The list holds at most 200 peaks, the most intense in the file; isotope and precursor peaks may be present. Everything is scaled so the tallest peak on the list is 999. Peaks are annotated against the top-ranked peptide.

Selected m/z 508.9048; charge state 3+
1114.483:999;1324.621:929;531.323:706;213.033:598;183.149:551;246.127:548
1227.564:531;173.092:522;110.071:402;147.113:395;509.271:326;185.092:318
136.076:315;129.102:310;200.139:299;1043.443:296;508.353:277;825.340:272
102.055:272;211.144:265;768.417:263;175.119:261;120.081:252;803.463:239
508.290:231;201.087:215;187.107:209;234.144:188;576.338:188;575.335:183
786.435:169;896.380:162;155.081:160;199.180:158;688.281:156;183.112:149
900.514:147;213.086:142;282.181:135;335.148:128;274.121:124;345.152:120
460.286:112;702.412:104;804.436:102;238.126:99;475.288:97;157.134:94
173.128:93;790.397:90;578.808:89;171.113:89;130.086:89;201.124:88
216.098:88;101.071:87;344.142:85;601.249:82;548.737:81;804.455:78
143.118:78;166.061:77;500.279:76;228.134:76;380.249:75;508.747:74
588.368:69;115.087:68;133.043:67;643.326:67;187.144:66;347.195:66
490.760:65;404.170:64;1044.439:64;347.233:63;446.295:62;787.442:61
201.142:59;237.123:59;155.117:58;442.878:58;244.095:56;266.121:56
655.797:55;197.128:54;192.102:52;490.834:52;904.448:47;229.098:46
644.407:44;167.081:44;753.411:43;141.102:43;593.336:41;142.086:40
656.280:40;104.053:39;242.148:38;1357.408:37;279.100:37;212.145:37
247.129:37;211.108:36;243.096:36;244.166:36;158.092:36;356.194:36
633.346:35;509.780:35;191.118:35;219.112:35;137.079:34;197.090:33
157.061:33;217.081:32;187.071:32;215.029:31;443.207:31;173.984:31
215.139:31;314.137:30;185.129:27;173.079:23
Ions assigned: 1114.483 = y9+, 1324.621 = y11+, 1227.564 = y10+, 173.092 = a2+, 110.071 = H immonium, 1043.443 = y8+, 825.340 = y6+, 102.055 = E immonium, 175.119 = y1+, 120.081 = F immonium, 201.087 = b2+, 896.380 = y7+, 688.281 = y5+, 282.181 = int(PLA), 335.148 = y2+, 601.249 = y4+, 548.737 = y9-H2O++, 133.043 = C(cam) immonium, 404.170 = y6-H2O++, 1044.439 = y8+ isotope, 158.092 = y1-NH3+
Leading candidate: AEPLAFAHSHEC[+57.0215]R
Match probability: 0.99
Not ruled out: n/a
Modified residues: carbamidomethylation on C12
Molecular formula: C65H97N21O20S
Mass error: -0.9 ppm
Cleavages seen: 10 of 12
From protein: Apolipoprotein Bb, tandem duplicate 1 isoform X1 (apobb.1, A0A8M2B7H0)
Location: 1821-1833

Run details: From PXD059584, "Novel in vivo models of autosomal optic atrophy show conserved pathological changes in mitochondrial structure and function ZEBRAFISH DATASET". The sample was taken from Danio rerio. Sample conditions: material: larval heads. The digest was prepared with trypsin. Data were collected on Q Exactive. The software merged each recognised isotope cluster into one peak at charge 1.